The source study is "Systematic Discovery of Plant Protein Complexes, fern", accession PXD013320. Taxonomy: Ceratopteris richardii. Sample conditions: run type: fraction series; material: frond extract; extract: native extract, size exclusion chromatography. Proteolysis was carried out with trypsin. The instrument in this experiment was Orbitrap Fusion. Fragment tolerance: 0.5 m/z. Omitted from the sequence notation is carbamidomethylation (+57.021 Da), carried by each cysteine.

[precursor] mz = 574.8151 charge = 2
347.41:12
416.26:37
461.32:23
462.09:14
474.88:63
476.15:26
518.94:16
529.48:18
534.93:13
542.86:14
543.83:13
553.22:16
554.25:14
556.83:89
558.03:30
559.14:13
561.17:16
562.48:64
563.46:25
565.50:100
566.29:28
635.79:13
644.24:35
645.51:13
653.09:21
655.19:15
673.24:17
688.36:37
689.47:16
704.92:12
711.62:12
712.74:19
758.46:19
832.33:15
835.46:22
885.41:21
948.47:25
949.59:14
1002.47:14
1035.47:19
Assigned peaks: {"476.15": "y4", "688.36": "y6", "835.46": "y7", "948.47": "y8", "474.88": "y8^2+", "1035.47": "y9", "461.32": "b4", "673.24": "b6", "1002.47": "b9", "565.50": "precursor-H2O^2+", "689.47": "y6 M+1", "949.59": "y8 M+1"}
Match: ISLM[+15.9949]LVEEAK
Match confidence: 99%
Molecular formula: C50H89N11O17S | Calculated mass: 1147.6159 Da | Precursor error: -0.2 ppm | Protein match: S1 motif domain-containing protein (KP509_32G048200, A0A8T2QT36) | Observed mass: 1147.616 Da | Stretches of unproven order: L5-V6, E7-A9